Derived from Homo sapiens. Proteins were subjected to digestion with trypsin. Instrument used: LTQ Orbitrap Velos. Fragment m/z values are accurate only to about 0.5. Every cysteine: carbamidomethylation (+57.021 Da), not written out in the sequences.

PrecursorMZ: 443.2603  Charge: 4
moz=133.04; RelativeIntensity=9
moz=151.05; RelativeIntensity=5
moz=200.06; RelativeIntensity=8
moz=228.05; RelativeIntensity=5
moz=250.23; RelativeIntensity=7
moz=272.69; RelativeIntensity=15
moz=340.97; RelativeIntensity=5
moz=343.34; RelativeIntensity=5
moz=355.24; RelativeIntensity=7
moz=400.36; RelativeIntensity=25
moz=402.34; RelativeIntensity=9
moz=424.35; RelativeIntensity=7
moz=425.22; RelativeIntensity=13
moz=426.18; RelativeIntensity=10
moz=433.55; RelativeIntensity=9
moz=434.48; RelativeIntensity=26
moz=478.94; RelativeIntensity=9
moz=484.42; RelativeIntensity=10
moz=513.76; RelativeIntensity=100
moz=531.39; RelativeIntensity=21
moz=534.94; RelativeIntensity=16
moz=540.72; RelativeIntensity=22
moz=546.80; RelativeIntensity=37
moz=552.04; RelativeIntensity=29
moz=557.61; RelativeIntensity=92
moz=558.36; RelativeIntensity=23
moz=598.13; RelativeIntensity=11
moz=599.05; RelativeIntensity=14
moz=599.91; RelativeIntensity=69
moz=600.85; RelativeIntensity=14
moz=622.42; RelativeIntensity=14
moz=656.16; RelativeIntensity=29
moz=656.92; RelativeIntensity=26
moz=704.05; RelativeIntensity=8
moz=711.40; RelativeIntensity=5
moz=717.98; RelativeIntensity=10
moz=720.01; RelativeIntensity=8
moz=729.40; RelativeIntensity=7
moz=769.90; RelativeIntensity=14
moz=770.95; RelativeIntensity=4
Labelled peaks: y1-H2O at 133.04, y1 at 151.05, b6++ at 355.24, y9+++ at 400.36, y6++ at 402.34, y3-H2O at 425.22, b8++ at 484.42, y12+++ at 513.76, y8++ at 531.39, y13+++ at 557.61, y4-NH3 at 558.36, y9++ at 599.91, y11-H2O++ at 704.05, y12++ at 769.90
Candidates:
1. VK[Label:2H(4)]NIIHEEVEK[Label:2H(4)]YEK[Label:2H(4)] (firm)
Explained intensity: 53%
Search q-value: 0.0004
Organism: Homo sapiens
Measured neutral mass: 1769.012 Da
Stretches of unproven order: N3-I5, V9-E13